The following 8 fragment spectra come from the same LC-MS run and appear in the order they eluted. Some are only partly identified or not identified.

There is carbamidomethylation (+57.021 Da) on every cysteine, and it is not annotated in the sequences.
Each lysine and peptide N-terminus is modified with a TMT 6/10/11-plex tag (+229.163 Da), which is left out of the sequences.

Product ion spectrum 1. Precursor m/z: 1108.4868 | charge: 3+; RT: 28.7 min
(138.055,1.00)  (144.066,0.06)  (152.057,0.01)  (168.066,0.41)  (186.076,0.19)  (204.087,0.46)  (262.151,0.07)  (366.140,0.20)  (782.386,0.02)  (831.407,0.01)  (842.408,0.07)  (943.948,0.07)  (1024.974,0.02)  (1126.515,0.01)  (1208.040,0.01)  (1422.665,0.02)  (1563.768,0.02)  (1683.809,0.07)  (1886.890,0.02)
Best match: unassigned

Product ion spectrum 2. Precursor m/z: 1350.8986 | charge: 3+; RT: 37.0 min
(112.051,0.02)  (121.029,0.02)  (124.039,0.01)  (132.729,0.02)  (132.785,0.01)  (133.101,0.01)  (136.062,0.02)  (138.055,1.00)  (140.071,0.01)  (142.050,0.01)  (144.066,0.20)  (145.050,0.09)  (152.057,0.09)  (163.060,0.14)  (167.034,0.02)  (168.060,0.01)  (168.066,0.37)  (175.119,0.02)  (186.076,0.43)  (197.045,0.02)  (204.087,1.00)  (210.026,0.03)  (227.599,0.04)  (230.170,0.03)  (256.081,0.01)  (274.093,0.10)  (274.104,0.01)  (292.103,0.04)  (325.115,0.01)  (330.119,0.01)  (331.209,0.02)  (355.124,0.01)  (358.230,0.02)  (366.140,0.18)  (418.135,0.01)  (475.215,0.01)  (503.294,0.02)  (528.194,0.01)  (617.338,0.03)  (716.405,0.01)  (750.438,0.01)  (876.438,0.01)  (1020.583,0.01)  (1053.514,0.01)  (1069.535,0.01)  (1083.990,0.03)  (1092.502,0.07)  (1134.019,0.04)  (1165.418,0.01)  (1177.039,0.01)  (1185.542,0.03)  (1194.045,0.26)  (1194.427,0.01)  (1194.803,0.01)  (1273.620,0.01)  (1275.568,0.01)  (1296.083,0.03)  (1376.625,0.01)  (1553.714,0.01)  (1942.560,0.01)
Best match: QCNGTATCWCVNTAGVR with an N-glycan of about 1867 Da, composition not settled
Conf.: 90%
Lower-ranked matches: -
Peak annotations:
ox HexNAc fragment	138.055
ox HexNAc fragment	144.066
ox HexNAc-2H2O	168.066
y1	175.119
ox HexNAc-H2O	186.076
ox HexNAc	204.087
intact tag	230.170
y3	331.209
b1	358.230
ox HexHexNAc	366.140
y5	503.294
ox Hex2HexNAc	528.194
y6	617.338
y7	716.405
y8	876.438
Y0(2+)	1092.502
Y1(2+)	1194.045
y12-H2O	1376.625

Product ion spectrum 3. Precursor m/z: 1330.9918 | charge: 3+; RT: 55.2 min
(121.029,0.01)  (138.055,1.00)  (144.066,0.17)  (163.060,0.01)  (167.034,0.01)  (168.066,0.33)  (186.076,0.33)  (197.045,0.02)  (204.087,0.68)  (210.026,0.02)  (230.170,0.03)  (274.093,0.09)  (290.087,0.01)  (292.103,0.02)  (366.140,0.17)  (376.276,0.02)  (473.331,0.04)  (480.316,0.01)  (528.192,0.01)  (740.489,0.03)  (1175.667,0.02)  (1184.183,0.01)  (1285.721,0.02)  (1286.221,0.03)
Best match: LHINYNNLTESVGPLPK carrying about 1623 Da of N-glycan of unsettled composition, taking the precursor as the M+1 isotope peak
Conf.: 90%
Lower-ranked matches: -
Peak annotations:
ox HexNAc fragment	138.055
ox HexNAc fragment	144.066
ox HexNAc-2H2O	168.066
ox HexNAc-H2O	186.076
ox HexNAc	204.087
intact tag	230.170
ox HexHexNAc	366.140
y1	376.276
y2	473.331
b2	480.316
ox Hex2HexNAc	528.192
y5	740.489
Y0(2+)	1184.183
Y1(2+)	1285.721
Y1(2+) iso1	1286.221

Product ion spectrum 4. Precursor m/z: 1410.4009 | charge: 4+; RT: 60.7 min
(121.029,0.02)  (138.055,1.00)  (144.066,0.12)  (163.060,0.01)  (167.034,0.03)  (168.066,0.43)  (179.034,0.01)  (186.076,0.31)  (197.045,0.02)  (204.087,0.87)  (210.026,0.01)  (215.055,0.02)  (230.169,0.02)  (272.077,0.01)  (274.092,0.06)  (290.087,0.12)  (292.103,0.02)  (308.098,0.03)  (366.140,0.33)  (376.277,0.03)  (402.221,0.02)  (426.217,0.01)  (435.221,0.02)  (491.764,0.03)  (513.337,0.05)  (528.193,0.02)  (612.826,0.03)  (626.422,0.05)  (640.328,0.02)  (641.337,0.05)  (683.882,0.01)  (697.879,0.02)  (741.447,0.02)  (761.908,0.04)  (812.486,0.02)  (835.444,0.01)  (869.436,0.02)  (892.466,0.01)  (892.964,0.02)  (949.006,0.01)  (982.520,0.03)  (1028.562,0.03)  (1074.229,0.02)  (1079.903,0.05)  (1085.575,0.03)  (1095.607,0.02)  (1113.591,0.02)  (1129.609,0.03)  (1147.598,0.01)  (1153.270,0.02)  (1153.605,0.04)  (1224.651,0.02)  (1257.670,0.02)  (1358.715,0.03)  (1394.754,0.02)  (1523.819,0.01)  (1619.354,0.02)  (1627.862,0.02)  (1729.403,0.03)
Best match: GDTHTQILEGLQFNLTQTSEADIHK carrying about 2384 Da of N-glycan of unsettled composition
Conf.: 90%
Lower-ranked matches: -
Peak annotations:
ox HexNAc fragment	138.055
ox HexNAc fragment	144.066
ox HexNAc-2H2O	168.066
ox HexNAc-H2O	186.076
ox HexNAc	204.087
intact tag	230.169
ox NeuAc-H2O	274.092
ox NeuAc	292.103
ox HexHexNAc	366.140
y1	376.277
b2	402.221
b6-H2O(2+)	426.217
b6(2+)	435.221
b7(2+)	491.764
y2	513.337
ox Hex2HexNAc	528.193
b9(2+)	612.826
y3	626.422
b4	640.328
b10(2+)	641.337
b11(2+)	697.879
y4	741.447
b12(2+)	761.908
y5	812.486
b13(2+)	835.444
b6	869.436
b14(2+)	892.466
b14(2+) iso1	892.964
b15(2+)	949.006
b7	982.520
y7	1028.562
Y0(3+)	1085.575
b8	1095.607
y8	1129.609
Y1(3+)	1153.270
Y1(3+) iso1	1153.605
b9	1224.651
y9	1257.670
y10	1358.715
b11	1394.754
Y0(2+)	1627.862
Y1(2+)	1729.403

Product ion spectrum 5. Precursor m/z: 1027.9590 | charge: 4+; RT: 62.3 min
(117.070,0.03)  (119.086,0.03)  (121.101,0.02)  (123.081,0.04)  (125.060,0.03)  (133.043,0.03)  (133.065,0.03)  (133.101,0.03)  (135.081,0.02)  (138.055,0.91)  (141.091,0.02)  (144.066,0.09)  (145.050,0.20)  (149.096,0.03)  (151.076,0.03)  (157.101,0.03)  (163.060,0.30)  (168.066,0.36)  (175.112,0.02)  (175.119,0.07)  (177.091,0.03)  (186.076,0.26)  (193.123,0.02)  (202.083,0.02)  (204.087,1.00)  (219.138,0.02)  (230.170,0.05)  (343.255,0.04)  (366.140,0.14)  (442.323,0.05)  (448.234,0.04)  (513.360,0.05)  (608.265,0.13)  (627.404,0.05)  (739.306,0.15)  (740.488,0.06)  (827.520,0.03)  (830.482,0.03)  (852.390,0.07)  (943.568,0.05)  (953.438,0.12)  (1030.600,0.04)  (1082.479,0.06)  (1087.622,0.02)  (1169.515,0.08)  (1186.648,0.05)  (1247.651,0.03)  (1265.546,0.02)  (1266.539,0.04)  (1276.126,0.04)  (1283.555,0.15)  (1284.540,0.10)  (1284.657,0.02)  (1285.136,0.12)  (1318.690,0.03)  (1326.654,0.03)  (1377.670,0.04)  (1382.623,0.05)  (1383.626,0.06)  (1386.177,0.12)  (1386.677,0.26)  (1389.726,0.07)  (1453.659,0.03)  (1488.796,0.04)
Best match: none found

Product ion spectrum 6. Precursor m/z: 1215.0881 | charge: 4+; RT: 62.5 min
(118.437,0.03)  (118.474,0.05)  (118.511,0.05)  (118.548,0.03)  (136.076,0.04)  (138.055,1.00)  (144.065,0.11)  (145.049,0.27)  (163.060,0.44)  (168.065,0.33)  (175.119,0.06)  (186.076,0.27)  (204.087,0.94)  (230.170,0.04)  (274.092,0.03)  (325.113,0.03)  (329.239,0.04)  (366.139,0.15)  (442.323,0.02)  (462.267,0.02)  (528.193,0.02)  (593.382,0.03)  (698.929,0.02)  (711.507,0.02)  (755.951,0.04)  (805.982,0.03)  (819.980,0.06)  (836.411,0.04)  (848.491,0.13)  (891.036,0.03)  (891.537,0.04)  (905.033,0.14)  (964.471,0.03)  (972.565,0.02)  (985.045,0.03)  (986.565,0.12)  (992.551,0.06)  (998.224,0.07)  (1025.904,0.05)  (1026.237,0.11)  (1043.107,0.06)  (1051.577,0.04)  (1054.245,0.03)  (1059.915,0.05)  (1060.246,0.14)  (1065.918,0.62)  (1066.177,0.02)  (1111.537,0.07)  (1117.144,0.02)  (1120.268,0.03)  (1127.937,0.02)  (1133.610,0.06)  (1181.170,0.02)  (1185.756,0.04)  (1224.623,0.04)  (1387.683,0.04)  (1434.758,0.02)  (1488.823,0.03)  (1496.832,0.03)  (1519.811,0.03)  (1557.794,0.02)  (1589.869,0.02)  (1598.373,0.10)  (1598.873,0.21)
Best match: VILRPYLTPNNQGLYIFQGNSTVR plus an N-glycan near 1865 Da; its composition is open
Conf.: 90%
Lower-ranked matches: -
Peak annotations:
immonium Y	136.076
ox HexNAc fragment	138.055
ox HexNAc fragment	144.065
ox HexNAc-2H2O	168.065
y1	175.119
ox HexNAc-H2O	186.076
ox HexNAc	204.087
intact tag	230.170
b1	329.239
ox HexHexNAc	366.139
b2	442.323
y4	462.267
ox Hex2HexNAc	528.193
b8(2+)	593.382
b10(2+)	698.929
b4	711.507
b11(2+)	755.951
b12(2+)	819.980
b13(2+)	848.491
b14(2+)	905.033
b15(2+)	986.565
Y0(3+)	998.224
b16(2+)	1043.107
Y1(3+)	1065.918
Y2(3+)	1133.610
b8	1185.756
Y0(2+)	1496.832
Y1(2+)	1598.373
Y1(2+) iso1	1598.873

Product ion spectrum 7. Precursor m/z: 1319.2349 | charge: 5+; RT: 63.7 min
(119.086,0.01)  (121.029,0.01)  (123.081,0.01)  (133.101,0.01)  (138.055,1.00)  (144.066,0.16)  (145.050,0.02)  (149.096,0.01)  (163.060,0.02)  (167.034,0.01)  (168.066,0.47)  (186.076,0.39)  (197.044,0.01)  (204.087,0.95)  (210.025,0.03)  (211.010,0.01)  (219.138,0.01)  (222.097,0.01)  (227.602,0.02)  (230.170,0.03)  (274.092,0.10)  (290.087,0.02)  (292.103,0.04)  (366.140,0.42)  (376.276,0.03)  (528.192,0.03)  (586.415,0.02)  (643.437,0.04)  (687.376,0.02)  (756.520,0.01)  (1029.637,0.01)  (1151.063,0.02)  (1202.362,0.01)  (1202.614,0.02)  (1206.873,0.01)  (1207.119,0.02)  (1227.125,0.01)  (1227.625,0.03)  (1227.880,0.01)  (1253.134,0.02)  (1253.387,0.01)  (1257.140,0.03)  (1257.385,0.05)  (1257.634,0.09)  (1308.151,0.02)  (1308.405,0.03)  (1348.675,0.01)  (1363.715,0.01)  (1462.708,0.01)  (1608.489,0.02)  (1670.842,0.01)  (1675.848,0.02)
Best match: not identified

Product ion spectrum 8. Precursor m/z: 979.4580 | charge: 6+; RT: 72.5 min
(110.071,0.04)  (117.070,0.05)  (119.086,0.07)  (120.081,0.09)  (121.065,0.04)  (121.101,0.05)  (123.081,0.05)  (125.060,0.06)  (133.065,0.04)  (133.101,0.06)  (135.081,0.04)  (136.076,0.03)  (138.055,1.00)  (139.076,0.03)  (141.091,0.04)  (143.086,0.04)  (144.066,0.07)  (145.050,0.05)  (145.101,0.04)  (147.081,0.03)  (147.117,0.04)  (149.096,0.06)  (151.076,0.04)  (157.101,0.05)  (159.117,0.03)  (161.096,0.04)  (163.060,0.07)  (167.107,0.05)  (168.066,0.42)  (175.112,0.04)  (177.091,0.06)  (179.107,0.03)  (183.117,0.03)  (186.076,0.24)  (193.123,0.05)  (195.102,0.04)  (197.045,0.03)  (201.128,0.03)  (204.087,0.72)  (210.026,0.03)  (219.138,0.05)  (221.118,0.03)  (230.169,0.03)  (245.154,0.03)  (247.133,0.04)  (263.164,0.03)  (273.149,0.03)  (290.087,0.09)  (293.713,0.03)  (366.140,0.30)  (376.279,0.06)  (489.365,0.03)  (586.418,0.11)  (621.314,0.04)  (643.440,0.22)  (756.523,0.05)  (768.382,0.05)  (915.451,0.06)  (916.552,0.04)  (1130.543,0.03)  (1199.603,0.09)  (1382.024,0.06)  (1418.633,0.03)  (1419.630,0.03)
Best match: none found

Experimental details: Sample organism: Mus musculus. This study builds a tissue-resolved N-glycoproteome and proteome atlas of adult male and female C57BL/6N mice across 19 tissues to find sex-linked glycosylation differences. For each tissue, digests from five male and five female mice plus a pooled reference were TMT11plex-labelled, then analysed as HILIC-enriched glycopeptide and unenriched peptide fractions. Sample conditions: strain: C57BL/6N; material: small intestine; extract: glycopeptide enriched (ZIC-HILIC); sex: 5 male and 5 female mice plus pooled reference in one TMT set. Protease used: trypsin. The spectra come from Orbitrap Exploris 240, and fragmentation was by HCD.